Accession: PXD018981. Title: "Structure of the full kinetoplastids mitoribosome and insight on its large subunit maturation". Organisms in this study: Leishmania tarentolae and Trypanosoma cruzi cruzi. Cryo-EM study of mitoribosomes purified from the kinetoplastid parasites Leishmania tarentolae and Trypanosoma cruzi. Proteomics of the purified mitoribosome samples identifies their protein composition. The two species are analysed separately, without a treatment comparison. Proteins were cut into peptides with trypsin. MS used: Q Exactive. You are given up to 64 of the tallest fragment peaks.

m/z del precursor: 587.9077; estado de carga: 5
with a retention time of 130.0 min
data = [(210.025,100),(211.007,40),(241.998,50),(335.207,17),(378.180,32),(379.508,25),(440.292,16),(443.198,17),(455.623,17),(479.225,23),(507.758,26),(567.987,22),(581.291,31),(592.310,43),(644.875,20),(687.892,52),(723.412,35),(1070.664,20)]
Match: KPGMTRDDLFNTNASIVRDLVITC(+57.02)AK [high]
Modified residues: carbamidomethylation on C24
Cleavages seen: 7 of 25
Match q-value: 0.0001
Source protein: Malate dehydrogenase (C3747_335g15, A0A2V2VB61)
Position in protein: 89-114
Species: Trypanosoma cruzi
Fragment ions:
687.892: y12^2+
592.310: y5
723.412: y13^2+
378.180: y3
581.291: b10^2+
507.758: b9^2+
479.225: y4